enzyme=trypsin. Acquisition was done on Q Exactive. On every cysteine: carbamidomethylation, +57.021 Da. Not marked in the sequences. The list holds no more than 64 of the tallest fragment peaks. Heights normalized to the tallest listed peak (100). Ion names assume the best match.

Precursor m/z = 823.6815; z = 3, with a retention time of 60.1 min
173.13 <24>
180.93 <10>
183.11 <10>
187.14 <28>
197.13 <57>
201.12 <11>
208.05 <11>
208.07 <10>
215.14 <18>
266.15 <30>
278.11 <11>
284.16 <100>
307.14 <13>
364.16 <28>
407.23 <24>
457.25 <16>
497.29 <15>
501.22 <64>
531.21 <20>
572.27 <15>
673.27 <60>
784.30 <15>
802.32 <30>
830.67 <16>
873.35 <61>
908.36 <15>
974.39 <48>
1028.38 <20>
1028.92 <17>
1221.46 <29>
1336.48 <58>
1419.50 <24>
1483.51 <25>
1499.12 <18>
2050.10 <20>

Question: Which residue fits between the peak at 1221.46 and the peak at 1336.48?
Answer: Observed 115.02, residue mass 115.03, matched to aspartate (D).

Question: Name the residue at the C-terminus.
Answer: It is lysine (K).

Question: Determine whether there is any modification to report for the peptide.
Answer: Yes, specifically oxidation on M10.

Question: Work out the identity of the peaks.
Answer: 307.14 = y(2), 364.16 = y(3), 501.22 = y(4), 673.27 = y(6), 802.32 = y(7), 873.35 = y(8), 974.39 = y(9), 531.21 = y(10)²⁺, 1221.46 = y(11), 1336.48 = y(12), 1483.51 = y(13), 215.14 = b(2), 784.30 = y(7)-H2O, 197.13 = b(2)-H2O, 284.16 = b(3)-H2O, 187.14 = a(2), 173.13 = int SL-CO, 183.11 = int SL-H2O, 201.12 = int SL

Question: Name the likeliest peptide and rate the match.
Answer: LTSLSEQNLM[+15.9949]DCSTAEGDHGCK
Assignment confidence: 0.99

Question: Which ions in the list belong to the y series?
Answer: y2, y3, y4, y6, y7, y8, y9, y10, y11, y12 and y13.

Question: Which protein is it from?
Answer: CTSL (MEDL_27974, A0A8S3S534), residues 22 to 43.